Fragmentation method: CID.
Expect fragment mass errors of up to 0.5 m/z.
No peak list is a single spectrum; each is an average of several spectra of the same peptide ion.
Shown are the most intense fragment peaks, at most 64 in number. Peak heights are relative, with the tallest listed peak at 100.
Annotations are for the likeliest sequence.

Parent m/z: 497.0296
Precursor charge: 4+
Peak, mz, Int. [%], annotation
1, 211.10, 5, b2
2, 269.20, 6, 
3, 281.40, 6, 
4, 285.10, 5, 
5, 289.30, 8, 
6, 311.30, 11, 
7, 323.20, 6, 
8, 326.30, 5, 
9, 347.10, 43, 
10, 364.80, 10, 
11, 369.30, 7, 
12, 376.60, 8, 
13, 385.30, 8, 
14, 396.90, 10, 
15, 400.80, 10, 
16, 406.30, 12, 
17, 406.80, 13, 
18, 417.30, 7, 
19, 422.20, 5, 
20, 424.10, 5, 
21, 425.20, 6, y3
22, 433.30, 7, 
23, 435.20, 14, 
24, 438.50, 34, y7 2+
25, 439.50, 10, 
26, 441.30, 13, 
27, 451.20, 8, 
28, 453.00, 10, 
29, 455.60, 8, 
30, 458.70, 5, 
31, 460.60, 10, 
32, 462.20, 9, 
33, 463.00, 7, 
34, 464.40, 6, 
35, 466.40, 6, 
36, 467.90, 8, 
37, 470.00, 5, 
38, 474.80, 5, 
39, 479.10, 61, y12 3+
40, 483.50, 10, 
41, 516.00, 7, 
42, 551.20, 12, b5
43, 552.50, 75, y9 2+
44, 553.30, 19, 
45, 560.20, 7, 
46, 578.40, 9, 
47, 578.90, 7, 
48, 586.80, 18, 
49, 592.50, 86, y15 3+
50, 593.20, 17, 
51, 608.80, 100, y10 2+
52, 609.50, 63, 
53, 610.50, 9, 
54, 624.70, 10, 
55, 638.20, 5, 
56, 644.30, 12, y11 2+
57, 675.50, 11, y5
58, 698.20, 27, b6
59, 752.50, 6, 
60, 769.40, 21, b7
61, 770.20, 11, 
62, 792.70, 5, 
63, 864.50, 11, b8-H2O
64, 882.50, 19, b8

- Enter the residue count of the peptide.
  Number of residues: 17.

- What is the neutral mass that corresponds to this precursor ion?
  Neutral mass = 4 × (m/z − 1.00728) = 1984.089 Da.

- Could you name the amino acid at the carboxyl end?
  R = arginine.

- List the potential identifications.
  LPPENFALLDSLLHHLR [0.99]

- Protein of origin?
  Probable Rho-type GTPase-activating protein 2 (rga2, Q10164), residues 1188 to 1204.

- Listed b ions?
  b2, b5, b6, b7 and b8.

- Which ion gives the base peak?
  For m/z 608.80, the assignment is y10 2+: the last 10 residues (LLDSLLHHLR), charge 2+.